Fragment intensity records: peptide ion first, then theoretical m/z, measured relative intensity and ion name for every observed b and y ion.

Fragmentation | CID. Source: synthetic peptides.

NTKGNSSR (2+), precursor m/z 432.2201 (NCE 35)
<pre>
175.119 [7.2] [y1]
201.111 [3.1] [b4++]
216.098 [7.4] [b2]
232.117 [3.2] [y4++]
258.132 [1.2] [b5++]
262.151 [2.6] [y2]
324.675 [60.8] [y6++]
344.193 [5.2] [b3]
345.164 [4.2] [b7++]
349.183 [6.0] [y3]
375.199 [48.8] [y7++]
401.214 [19.1] [b4]
463.226 [7.8] [y4]
515.257 [11.8] [b5]
520.247 [100.0] [y5]
602.289 [1.2] [b6]
648.342 [38.5] [y6]
689.321 [3.2] [b7]
749.390 [1.6] [y7]
</pre>

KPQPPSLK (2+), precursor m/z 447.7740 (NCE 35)
<pre>
147.113 [12.1] [y1]
222.644 [0.7] [y4++]
226.137 [37.5] [b4++]
226.155 [37.5] [b2]
260.197 [5.6] [y2]
271.171 [0.2] [y5++]
274.663 [0.4] [b5++]
318.179 [0.4] [b6++]
335.200 [0.9] [y6++]
347.229 [4.7] [y3]
354.214 [15.5] [b3]
383.727 [90.0] [y7++]
444.282 [0.1] [y4]
451.266 [0.2] [b4]
541.334 [100.0] [y5]
548.319 [0.8] [b5]
635.351 [10.9] [b6]
669.393 [15.0] [y6]
748.435 [61.5] [b7]
766.446 [93.6] [y7]
</pre>

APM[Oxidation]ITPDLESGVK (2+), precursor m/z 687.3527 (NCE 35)
<pre>
246.181 [0.6] [y2]
303.203 [0.7] [y3]
316.133 [4.2] [b3]
374.198 [0.1] [y7++]
390.235 [6.0] [y4]
422.724 [1.4] [y8++]
429.217 [11.7] [b4]
473.248 [0.9] [y9++]
519.277 [2.3] [y5]
529.790 [0.5] [y10++]
530.264 [25.7] [b5]
603.308 [20.1] [y11++]
627.317 [0.4] [b6]
632.361 [7.7] [y6]
742.344 [2.6] [b7]
747.388 [2.2] [y7]
844.441 [100.0] [y8]
855.428 [1.1] [b8]
945.489 [60.5] [y9]
984.471 [3.2] [b9]
1058.573 [28.1] [y10]
1071.503 [0.5] [b10]
1128.524 [1.1] [b11]
1205.608 [11.5] [y11]
1227.593 [2.3] [b12]
1302.661 [0.1] [y12]
</pre>

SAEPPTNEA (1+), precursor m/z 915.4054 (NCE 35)
<pre>
288.119 [0.1] [b3]
333.140 [0.1] [y3]
385.172 [0.1] [b4]
434.188 [0.2] [y4]
482.225 [0.3] [b5]
531.241 [2.2] [y5]
583.272 [1.6] [b6]
628.294 [100.0] [y6]
697.315 [7.3] [b7]
757.336 [5.4] [y7]
826.358 [16.0] [b8]
828.373 [0.1] [y8]
</pre>

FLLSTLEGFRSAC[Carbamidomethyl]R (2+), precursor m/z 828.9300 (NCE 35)
<pre>
261.160 [35.2] [b2]
335.150 [11.9] [y2]
374.244 [21.9] [b3]
406.187 [17.3] [y3]
427.208 [86.8] [y7++]
461.276 [6.5] [b4]
491.730 [8.9] [y8++]
493.219 [68.2] [y4]
548.272 [18.0] [y9++]
562.324 [12.6] [b5]
582.824 [4.7] [b10++]
598.796 [27.9] [y10++]
626.340 [5.2] [b11++]
642.312 [35.4] [y11++]
649.320 [12.6] [y5]
661.859 [8.6] [b12++]
675.408 [10.9] [b6]
698.854 [44.9] [y12++]
741.874 [9.2] [b13++]
755.396 [27.8] [y13++]
796.388 [34.3] [y6]
804.450 [24.7] [b7]
853.410 [100.0] [y7]
861.472 [3.9] [b8]
982.452 [13.8] [y8]
1008.540 [5.2] [b9]
1095.536 [9.0] [y9]
1164.641 [42.1] [b10]
1196.584 [6.1] [y10]
1251.673 [9.8] [b11]
1283.616 [8.9] [y11]
1322.710 [15.1] [b12]
1396.700 [5.5] [y12]
1482.741 [47.5] [b13]
1509.784 [0.4] [y13]
</pre>

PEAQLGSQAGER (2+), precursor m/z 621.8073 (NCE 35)
<pre>
175.119 [0.5] [y1]
227.103 [16.9] [b2]
298.140 [17.0] [b3]
304.162 [1.3] [y2]
324.159 [0.1] [y6++]
361.183 [7.6] [y3]
409.212 [2.2] [y8++]
426.198 [17.4] [b4]
432.220 [10.6] [y4]
473.241 [0.6] [y9++]
508.760 [2.1] [y10++]
539.282 [25.3] [b5]
560.279 [6.9] [y5]
573.281 [0.7] [y11++]
596.304 [4.1] [b6]
647.311 [17.8] [y6]
683.336 [1.9] [b7]
704.332 [100.0] [y7]
811.394 [3.2] [b8]
817.416 [46.6] [y8]
882.432 [3.2] [b9]
939.453 [0.8] [b10]
945.475 [17.8] [y9]
1016.512 [41.1] [y10]
1068.496 [3.2] [b11]
1145.555 [4.1] [y11]
</pre>

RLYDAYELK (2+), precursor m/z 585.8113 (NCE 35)
<pre>
260.197 [31.3] [y2]
270.192 [0.6] [b2]
310.164 [0.1] [b5++]
312.174 [0.1] [y5++]
369.687 [0.1] [y6++]
389.239 [2.5] [y3]
391.695 [0.5] [b6++]
433.256 [1.9] [b3]
451.219 [1.0] [y7++]
456.217 [1.6] [b7++]
507.761 [0.1] [y8++]
512.759 [0.3] [b8++]
548.283 [58.5] [b4]
552.303 [2.2] [y4]
619.320 [14.4] [b5]
623.340 [45.7] [y5]
738.367 [1.8] [y6]
782.383 [18.9] [b6]
901.430 [1.6] [y7]
911.426 [100.0] [b7]
1014.514 [2.9] [y8]
1024.510 [37.4] [b8]
</pre>

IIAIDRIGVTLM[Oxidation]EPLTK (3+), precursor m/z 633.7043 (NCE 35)
<pre>
181.126 [0.1] [y3++]
227.175 [4.4] [b2]
248.160 [0.2] [y2]
294.174 [0.1] [y5++]
298.213 [1.7] [b3]
341.716 [0.1] [b6++]
361.245 [0.1] [y3]
367.691 [0.5] [y6++]
398.258 [0.2] [b7++]
411.297 [0.7] [b4]
424.233 [1.4] [y7++]
426.769 [0.4] [b8++]
458.297 [1.8] [y4]
474.757 [3.3] [y8++]
476.303 [1.1] [b9++]
524.291 [0.5] [y9++]
526.827 [2.9] [b10++]
552.802 [0.5] [y10++]
583.369 [1.7] [b11++]
587.340 [2.1] [y5]
609.344 [0.4] [y11++]
656.886 [0.6] [b12++]
682.425 [0.7] [b6]
687.395 [0.8] [y12++]
721.408 [2.2] [b13++]
734.375 [6.3] [y6]
744.908 [7.3] [y13++]
769.934 [0.4] [b14++]
795.509 [1.0] [b7]
801.450 [9.3] [y14++]
826.476 [1.2] [b15++]
836.969 [100.0] [y15++]
847.459 [1.6] [y7]
852.530 [1.1] [b8]
877.000 [2.8] [b16++]
893.511 [3.8] [y16++]
948.507 [1.8] [y8]
951.599 [2.2] [b9]
1047.575 [0.3] [y9]
1052.646 [0.8] [b10]
1104.597 [0.3] [y10]
1165.730 [0.2] [b11]
1217.681 [0.1] [y11]
1441.808 [0.1] [b13]
</pre>

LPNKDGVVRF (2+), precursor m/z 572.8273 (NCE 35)
<pre>
166.086 [0.6] [y1]
211.144 [2.9] [b2]
289.176 [0.1] [y5++]
313.169 [0.5] [b6++]
322.187 [5.8] [y2]
325.187 [1.9] [b3]
410.737 [4.9] [y7++]
412.237 [1.3] [b8++]
421.256 [5.7] [y3]
453.282 [9.3] [b4]
467.759 [20.9] [y8++]
490.288 [18.8] [b9++]
516.285 [100.0] [y9++]
520.324 [2.2] [y4]
568.309 [0.1] [b5]
577.346 [17.6] [y5]
625.330 [0.6] [b6]
692.373 [37.9] [y6]
724.399 [2.2] [b7]
820.468 [16.7] [y7]
823.467 [2.7] [b8]
934.510 [13.9] [y8]
979.568 [1.1] [b9]
1031.563 [2.0] [y9]
</pre>

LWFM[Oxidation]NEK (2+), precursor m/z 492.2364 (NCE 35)
<pre>
147.113 [0.3] [y1]
276.155 [0.3] [y2]
300.171 [33.7] [b2]
342.655 [0.6] [y5++]
390.198 [1.8] [y3]
435.694 [10.9] [y6++]
447.239 [2.1] [b3]
537.234 [5.1] [y4]
594.274 [1.2] [b4]
684.302 [100.0] [y5]
708.317 [0.3] [b5]
837.360 [1.5] [b6]
870.381 [5.4] [y6]
</pre>

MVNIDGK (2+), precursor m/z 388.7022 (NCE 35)
<pre>
147.113 [0.4] [y1]
204.134 [15.1] [y2]
231.116 [28.4] [b2]
273.648 [0.3] [y5++]
319.161 [3.0] [y3]
323.182 [0.4] [y6++]
345.159 [4.4] [b3]
432.245 [6.1] [y4]
458.243 [1.7] [b4]
546.288 [100.0] [y5]
573.270 [14.1] [b5]
630.292 [0.2] [b6]
645.357 [24.3] [y6]
</pre>

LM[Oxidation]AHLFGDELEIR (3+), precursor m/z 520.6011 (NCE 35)
<pre>
175.119 [10.0] [y1]
209.126 [2.0] [y3++]
235.115 [1.0] [b4++]
261.127 [7.7] [b2]
265.668 [9.3] [y4++]
288.203 [65.9] [y2]
291.657 [7.2] [b5++]
330.190 [1.7] [y5++]
332.164 [1.4] [b3]
365.191 [19.8] [b6++]
387.703 [3.5] [y6++]
393.702 [6.1] [b7++]
416.214 [2.2] [y7++]
417.246 [100.0] [y3]
451.215 [75.5] [b8++]
469.223 [24.8] [b4]
489.748 [17.9] [y8++]
515.737 [1.5] [b9++]
530.330 [74.3] [y4]
546.290 [7.7] [y9++]
572.279 [32.8] [b10++]
582.307 [28.4] [b5]
614.820 [7.1] [y10++]
636.800 [26.5] [b11++]
650.338 [63.2] [y11++]
659.372 [31.1] [y5]
693.342 [3.8] [b12++]
723.856 [40.5] [y12++]
729.375 [15.9] [b6]
774.399 [11.9] [y6]
786.397 [11.6] [b7]
831.421 [51.3] [y7]
901.424 [15.7] [b8]
978.489 [8.4] [y8]
1030.466 [28.4] [b9]
1091.573 [3.2] [y9]
1143.550 [1.8] [b10]
1228.632 [0.2] [y10]
1272.593 [1.0] [b11]
</pre>

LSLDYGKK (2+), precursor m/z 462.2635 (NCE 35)
<pre>
147.113 [3.1] [y1]
201.123 [27.9] [b2]
248.150 [0.1] [y4++]
275.208 [1.2] [y2]
305.663 [0.1] [y5++]
314.207 [1.8] [b3]
332.229 [6.2] [y3]
362.205 [27.4] [y6++]
405.721 [27.9] [y7++]
429.234 [31.3] [b4]
495.293 [53.0] [y4]
592.298 [6.0] [b5]
610.320 [45.0] [y5]
649.319 [2.5] [b6]
723.404 [100.0] [y6]
777.414 [8.1] [b7]
810.436 [49.5] [y7]
</pre>